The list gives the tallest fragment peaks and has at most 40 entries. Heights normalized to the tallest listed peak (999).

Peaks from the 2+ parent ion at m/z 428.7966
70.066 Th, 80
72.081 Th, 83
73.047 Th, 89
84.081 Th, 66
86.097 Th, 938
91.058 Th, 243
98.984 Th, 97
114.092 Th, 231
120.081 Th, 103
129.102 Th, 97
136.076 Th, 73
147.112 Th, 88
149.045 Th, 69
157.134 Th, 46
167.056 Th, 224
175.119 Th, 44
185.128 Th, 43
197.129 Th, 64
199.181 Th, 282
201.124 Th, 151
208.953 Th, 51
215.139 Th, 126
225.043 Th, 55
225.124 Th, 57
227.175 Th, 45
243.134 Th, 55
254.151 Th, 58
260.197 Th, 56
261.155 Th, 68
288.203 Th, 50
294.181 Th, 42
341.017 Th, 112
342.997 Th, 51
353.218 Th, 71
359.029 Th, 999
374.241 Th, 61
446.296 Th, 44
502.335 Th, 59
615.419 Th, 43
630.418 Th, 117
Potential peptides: {"LIAISVLK": "99%"}
Error: -0.8 ppm
Share of listed intensity explained: 36%
Bonds covered: 4 of 7
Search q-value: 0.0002
From protein: Dedicator of cytokinesis protein 9 (DOCK9, Q9BZ29)
Residues: 1134-1141
Organism: Homo sapiens
Measured neutral mass: 855.579 Da
Residues whose order the peaks leave open: A3-I4, S5-V6
Matched peaks: 72.08 = immonium V; 84.08 = immonium K-NH3; 86.10 = immonium L/I; 129.10 = y1-H2O; 147.11 = y1; 199.18 = a2; 215.14 = y4-NH3++; 227.18 = b2; 260.20 = y2; 446.30 = y4; 630.42 = y6

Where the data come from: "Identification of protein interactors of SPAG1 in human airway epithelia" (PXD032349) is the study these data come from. The sample comes from Homo sapiens. Proteolysis was carried out with trypsin. Peptides were fragmented with HCD and the spectra were recorded on Q Exactive HF.